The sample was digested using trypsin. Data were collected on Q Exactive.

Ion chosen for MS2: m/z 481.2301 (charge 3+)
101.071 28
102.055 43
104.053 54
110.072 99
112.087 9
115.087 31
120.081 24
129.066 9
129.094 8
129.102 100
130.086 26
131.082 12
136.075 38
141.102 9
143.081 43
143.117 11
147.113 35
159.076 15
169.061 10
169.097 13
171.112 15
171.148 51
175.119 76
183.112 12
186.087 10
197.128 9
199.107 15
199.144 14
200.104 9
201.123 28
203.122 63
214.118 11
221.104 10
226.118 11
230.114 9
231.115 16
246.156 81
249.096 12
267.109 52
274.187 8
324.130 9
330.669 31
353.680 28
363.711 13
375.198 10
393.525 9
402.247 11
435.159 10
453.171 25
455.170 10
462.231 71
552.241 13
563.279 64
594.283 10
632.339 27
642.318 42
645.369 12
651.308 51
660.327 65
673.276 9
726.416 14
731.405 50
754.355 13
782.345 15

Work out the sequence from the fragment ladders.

The uncharged mass of the precursor at m/z 481.2301 (3+) is 1440.668 Da.

y series, reading in from the C-terminus, initial value water plus a proton (19.018):
y1 175.119: +156.101 = R
y2 246.156: +71.037 = A
y3 375.198: +129.042 = E
y4 462.231: +87.033 = S
y5 563.279: +101.048 = T
y6 660.327: +97.048 = P
MH+ - last y ion: 781.35 = a gap (residues unknown)

b ladder (N-terminus first), start = proton (1.007):
b2 199.144: +198.137 = tentatively V + V
b(n) 594.283: +395.139 = a gap (residues unknown)
b(n) 651.308: +57.025 = G
b(n) 782.345: +131.037 = M

Putting the steps together: <gap 198.137><gap 395.139>GMPTSEAR. This is not a full sequence.

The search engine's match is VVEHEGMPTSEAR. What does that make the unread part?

- VV: calculated 198.137, observed 198.137
- EHE: calculated 395.144, observed 395.139
The whole peptide comes to 1440.667 Da, against 1440.668 measured.

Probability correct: 0.99
Fragment assignments: 110.07 is immonium H; 246.16 is y2+; 175.12 is y1+; 462.23 is y4+; 660.33 is y6+; 563.28 is y5+; 104.05 is immonium M; 267.11 is internal EH; 651.31 is b6+; 171.15 is a2+; 102.06 is immonium E; 642.32 is y6-H2O+; 330.67 is y6++; 453.17 is internal EHEG; 782.35 is b7+; 171.11 is internal PT-CO; 199.11 is internal PT; 199.14 is b2+; 754.36 is a7+; 249.10 is internal EH-H2O; 375.20 is y3+; 455.17 is internal HEGM; 594.28 is b5+; 324.13 is internal HEG; 112.09 is immonium R-NH3